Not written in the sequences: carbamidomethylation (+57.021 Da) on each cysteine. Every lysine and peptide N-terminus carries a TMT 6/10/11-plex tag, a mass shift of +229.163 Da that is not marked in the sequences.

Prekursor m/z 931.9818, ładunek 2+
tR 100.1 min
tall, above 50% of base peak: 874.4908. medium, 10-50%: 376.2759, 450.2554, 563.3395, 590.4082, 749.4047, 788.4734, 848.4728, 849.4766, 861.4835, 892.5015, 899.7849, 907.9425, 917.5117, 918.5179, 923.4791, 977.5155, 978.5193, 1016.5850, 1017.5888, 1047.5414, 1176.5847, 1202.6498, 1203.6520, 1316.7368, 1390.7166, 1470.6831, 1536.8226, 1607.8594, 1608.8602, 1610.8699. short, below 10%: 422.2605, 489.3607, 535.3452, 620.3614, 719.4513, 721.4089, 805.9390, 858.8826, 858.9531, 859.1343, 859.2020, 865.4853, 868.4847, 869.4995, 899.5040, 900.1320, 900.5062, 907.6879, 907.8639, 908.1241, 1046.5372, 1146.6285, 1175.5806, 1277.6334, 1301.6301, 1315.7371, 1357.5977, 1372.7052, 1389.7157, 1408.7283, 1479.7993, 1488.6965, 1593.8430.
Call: GYLGEVES(ph)ETIK
Match probability: 0.99
Modified residues: phosphorylation on S8
Calculated mass: 1861.9480 Da
Bonds covered: 10 of 11
Protein: Plasmodium RESA N-terminal domain-containing protein (PF3D7_0936800, Q8I2F2)
Taxon: Plasmodium falciparum
Neutral mass: 1861.949 Da
Order not shown by the fragments: G1-Y2
Ions assigned:
376.2759,y1+
422.2605,a2+
450.2554,b2+
489.3607,y2+
535.3452,a3+
563.3395,b3+
590.4082,y3+
620.3614,b4+
719.4513,y4+
721.4089,a5+
749.4047,b5+
788.4734,y5-H3PO4+
848.4728,b6+
849.4766,b6+ isotope
917.5117,y6-H3PO4+
918.5179,y6-H3PO4+ isotope
977.5155,b7+
1016.5850,y7-H3PO4+
1046.5372,b8-H3PO4+
1175.5806,b9-H3PO4+
1202.6498,y9-H3PO4+
1315.7371,y10-H3PO4+
1389.7157,b11-H3PO4+

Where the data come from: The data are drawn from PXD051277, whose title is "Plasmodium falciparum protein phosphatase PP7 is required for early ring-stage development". Species of origin: Plasmodium falciparum 3D7. Sample conditions: strain: 3D7 DiCre PP7-HA:loxP; material: schizonts (saponin-lysed parasite pellet); medium: RPMI 1640 with Albumax II in human erythrocytes; extract: SMOAC phosphopeptide enrichment, basic reversed-phase fractionation; tmt channels: vehicle (DMSO) vs rapamycin-induced PP7 disruption, 5 each; fraction: fraction 4. Cleaved with trypsin. Run on Orbitrap Eclipse, fragmented with CID.